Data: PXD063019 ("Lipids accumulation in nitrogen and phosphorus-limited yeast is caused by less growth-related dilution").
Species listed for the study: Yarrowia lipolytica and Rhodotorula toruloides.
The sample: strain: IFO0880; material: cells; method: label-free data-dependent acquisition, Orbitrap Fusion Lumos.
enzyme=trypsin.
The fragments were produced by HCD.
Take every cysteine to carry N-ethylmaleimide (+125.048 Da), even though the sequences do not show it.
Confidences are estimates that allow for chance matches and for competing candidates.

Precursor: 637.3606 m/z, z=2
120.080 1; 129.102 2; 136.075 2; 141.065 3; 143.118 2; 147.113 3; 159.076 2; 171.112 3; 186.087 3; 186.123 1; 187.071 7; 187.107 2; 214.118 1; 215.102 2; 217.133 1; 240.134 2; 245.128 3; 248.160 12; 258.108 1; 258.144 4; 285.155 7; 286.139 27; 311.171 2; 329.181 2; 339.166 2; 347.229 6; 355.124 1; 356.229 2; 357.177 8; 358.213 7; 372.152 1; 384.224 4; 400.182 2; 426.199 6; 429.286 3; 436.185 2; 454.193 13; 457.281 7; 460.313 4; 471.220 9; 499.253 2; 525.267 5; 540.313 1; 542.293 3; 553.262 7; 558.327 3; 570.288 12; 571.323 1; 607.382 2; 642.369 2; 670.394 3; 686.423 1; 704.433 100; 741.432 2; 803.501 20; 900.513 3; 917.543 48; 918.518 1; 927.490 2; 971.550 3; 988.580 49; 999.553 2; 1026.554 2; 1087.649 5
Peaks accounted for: 147.113 y1; 248.160 y2; 347.229 y3; 460.313 y4; 607.382 y5; 704.433 y6; 803.501 y7; 917.543 y8; 988.580 y9; 1087.649 y10; 187.071 b2; 286.139 b3; 357.177 b4; 471.220 b5; 570.288 b6; 927.490 b9; 1026.554 b10; 129.102 y1-H2O; 686.423 y6-H2O; 900.513 y8-NH3; 971.550 y9-NH3; 339.166 b4-H2O; 454.193 b5-NH3; 553.262 b6-NH3; 159.076 a2; 258.144 a3; 329.181 a4; 542.293 a6; 143.118 int VA-CO; 171.112 int VA; 186.087 int AN; 186.123 int NV-CO; 187.107 int DV-CO; 214.118 int NV; 215.102 int DV; 217.133 int PF-CO; 245.128 int PF; 285.155 int VAN; 311.171 int NVP; 358.213 int PFL; 384.224 int VANV; 400.182 int DVAN; 457.281 int VPFL; 558.327 int PFLVT; 120.080 imm. F
Possible peptides:
1) ADVANVPFLVTK	0.99
Mods: none
Chemical formula: C59H96N14O17
Calculated monoisotopic mass: 1272.7078 Da
Error: -0.9 ppm
Intensity explained: 90%
Neutral mass: 1272.707 Da
Order not fixed by the main ion series: A1-D2